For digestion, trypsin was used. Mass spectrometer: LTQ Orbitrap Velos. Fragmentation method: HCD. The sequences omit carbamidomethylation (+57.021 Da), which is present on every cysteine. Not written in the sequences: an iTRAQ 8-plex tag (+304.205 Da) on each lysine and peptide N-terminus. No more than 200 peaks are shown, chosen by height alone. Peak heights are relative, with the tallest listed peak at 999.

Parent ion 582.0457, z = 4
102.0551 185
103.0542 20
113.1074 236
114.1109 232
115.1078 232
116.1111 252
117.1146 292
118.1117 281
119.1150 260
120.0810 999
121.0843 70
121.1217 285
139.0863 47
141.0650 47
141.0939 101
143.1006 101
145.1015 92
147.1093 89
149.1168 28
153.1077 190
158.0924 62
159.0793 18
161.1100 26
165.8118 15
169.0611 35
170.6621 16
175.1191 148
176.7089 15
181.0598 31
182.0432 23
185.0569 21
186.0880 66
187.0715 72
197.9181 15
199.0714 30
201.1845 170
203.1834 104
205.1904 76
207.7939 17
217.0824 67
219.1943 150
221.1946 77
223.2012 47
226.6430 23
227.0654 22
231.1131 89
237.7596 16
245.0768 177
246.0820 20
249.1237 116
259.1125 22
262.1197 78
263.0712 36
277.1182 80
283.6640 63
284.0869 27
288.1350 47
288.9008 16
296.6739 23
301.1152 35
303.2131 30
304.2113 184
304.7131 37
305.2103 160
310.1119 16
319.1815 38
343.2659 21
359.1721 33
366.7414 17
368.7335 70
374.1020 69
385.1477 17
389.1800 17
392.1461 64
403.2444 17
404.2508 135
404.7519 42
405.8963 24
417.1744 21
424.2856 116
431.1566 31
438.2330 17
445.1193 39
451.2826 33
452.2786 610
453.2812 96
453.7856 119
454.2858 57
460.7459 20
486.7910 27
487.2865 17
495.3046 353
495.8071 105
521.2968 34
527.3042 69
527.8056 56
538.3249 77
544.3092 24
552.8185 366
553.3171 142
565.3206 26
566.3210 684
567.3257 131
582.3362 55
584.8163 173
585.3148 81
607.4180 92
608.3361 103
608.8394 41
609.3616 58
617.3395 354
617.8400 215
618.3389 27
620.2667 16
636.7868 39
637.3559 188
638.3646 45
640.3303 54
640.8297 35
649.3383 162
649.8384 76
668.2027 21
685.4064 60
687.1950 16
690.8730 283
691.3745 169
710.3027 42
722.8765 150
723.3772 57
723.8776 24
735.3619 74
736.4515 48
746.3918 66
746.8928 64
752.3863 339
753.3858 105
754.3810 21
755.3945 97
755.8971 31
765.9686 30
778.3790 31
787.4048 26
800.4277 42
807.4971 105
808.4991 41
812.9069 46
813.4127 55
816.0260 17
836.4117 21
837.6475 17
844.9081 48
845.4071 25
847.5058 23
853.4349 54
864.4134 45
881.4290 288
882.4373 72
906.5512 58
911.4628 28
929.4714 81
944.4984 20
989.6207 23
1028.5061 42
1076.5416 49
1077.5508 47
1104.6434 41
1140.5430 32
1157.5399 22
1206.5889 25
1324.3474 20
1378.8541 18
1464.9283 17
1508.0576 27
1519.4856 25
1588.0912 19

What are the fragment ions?
102.0551 (immonium E), 113.1074 (reporter ion), 114.1109 (reporter ion), 115.1078 (reporter ion), 116.1111 (reporter ion), 117.1146 (reporter ion), 118.1117 (reporter ion), 119.1150 (reporter ion), 121.1217 (reporter ion), 158.0924 (y1-NH3), 159.0793 (AD-CO internal), 175.1191 (y1), 186.0880 (NA internal), 187.0715 (AD internal), 217.0824 (DE-CO internal), 227.0654 (DE-H2O internal), 245.0768 (DE internal), 246.0820 (DE internal 13C), 249.1237 (EF-CO internal), 263.0712 (DM(ox) internal), 277.1182 (EF internal), 301.1152 (NAD internal), 304.2113 (y2++), 304.7131 (y2++ 13C), 305.2103 (intact tag), 368.7335 (y3++), 392.1461 (DEF internal), 404.2508 (y4++), 404.7519 (y4++ 13C), 424.2856 (a1), 452.2786 (b1), 453.2812 (b1 13C), 453.7856 (y5++), 454.2858 (y5++ 13C), 495.3046 (y6-CH4SO++), 495.8071 (y6-CH4SO++ 13C), 527.3042 (y6++), 527.8056 (y6++ 13C), 538.3249 (a2), 552.8185 (y7-CH4SO++), 553.3171 (y7-CH4SO++ 13C), 566.3210 (b2), 567.3257 (b2 13C), 584.8163 (y7++), 585.3148 (y7++ 13C), 607.4180 (y2), 609.3616 (a3), 617.3395 (y8-CH4SO++), 617.8400 (y8-CH4SO++ 13C), 618.3389 (y8-CH4SO++ 13C2), 637.3559 (b3), 638.3646 (b3 13C), 640.3303 (y8-H2O++), 640.8297 (y8-H2O++ 13C), 649.3383 (y8++), 649.8384 (y8++ 13C), 690.8730 (y9-CH4SO++), 691.3745 (y9-CH4SO++ 13C), 722.8765 (y9++), 723.3772 (y9++ 13C), 723.8776 (y9++ 13C2), 735.3619 (b4-NH3), 736.4515 (y3), 752.3863 (b4), 753.3858 (b4 13C), 754.3810 (b4 13C2), 755.3945 (y10-CH4SO++), 755.8971 (y10-CH4SO++ 13C), 778.3790 (y10-H2O++), 787.4048 (y10++), 807.4971 (y4), 808.4991 (y4 13C), 812.9069 (y11-CH4SO++), 813.4127 (y11-CH4SO++ 13C), 844.9081 (y11++), 845.4071 (y11++ 13C), 853.4349 (a5), 864.4134 (b5-NH3), 881.4290 (b5), 882.4373 (b5 13C), 906.5512 (y5), 1028.5061 (b6), 1104.6434 (y7-CH4SO), 1157.5399 (b7)

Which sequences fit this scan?
1. FNADEFEDM(ox)VAEKR, 0.99

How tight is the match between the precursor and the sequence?
The theoretical value, m/z 582.0465, yields a relative error of -1.3 ppm.